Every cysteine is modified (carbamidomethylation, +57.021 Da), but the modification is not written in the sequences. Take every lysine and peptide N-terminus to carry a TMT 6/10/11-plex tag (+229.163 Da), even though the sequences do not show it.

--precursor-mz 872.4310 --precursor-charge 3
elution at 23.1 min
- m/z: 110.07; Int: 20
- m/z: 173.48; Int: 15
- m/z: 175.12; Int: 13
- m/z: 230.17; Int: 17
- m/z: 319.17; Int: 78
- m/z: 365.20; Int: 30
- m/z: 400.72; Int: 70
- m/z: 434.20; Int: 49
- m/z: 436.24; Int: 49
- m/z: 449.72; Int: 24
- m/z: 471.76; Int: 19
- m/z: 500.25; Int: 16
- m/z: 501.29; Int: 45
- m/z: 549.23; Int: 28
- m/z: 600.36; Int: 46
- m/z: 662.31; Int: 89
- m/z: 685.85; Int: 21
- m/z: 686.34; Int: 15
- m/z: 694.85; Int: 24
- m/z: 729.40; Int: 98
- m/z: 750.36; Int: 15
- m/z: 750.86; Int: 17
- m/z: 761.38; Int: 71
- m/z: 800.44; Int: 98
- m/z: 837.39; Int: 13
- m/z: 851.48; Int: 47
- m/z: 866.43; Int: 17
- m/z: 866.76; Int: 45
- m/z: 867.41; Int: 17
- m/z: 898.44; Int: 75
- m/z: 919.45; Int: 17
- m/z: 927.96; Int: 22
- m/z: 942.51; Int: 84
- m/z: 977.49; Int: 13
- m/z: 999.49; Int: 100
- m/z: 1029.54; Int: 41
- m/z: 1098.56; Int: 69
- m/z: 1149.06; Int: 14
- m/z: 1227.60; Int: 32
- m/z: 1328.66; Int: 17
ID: AAEVEAAASSGNTEVTHVLDDGSR 0.99
Modified residues: only the fixed ones
Elemental formula: C104[13C]4H176N31[15N]O43
Monoisotopic mass: 2614.2674 Da
Precursor error: +1.5 ppm
Share of listed intensity explained: 81%
Bonds covered: 18 of 23
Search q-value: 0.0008
From protein: ABC transporter domain-containing protein (CHLRE_14g613950v5, A0A2K3CXF3)
Location: 870-893
Neutral mass: 2614.271 Da
Peak assignments: 175.12: y1, 319.17: y3, 434.20: y4, 549.23: y5, 662.31: y6, 761.38: y7, 898.44: y8, 449.72: y8^2+, 999.49: y9, 500.25: y9^2+, 1098.56: y10, 1227.60: y11, 1328.66: y12, 750.36: y14^2+, 837.39: y16^2+, 501.29: b3, 600.36: b4, 729.40: b5, 800.44: b6, 942.51: b8, 1029.54: b9, 927.96: b17^2+, 977.49: b18^2+, 1149.06: b21^2+, 919.45: b17-NH3^2+, 866.43: parent-H2O^3+, 866.76: parent-NH3^3+, 110.07: imm. H, 230.17: intact tag, 750.86: y14^2+ isotope

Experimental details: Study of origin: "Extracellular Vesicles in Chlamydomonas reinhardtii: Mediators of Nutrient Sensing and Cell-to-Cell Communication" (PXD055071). The sample originates from Chlamydomonas reinhardtii. The study examines extracellular vesicles released by the green microalga Chlamydomonas reinhardtii at different growth stages and under nitrogen depletion. EV proteomes were compared across logarithmic growth, nitrogen depletion and plateau (stationary) stage cultures, each in triplicate. Experimental condition: material: extracellular vesicles from culture medium. Protein digestion was performed with trypsin. Spectra were acquired by HCD fragmentation; the instrument was Orbitrap Fusion.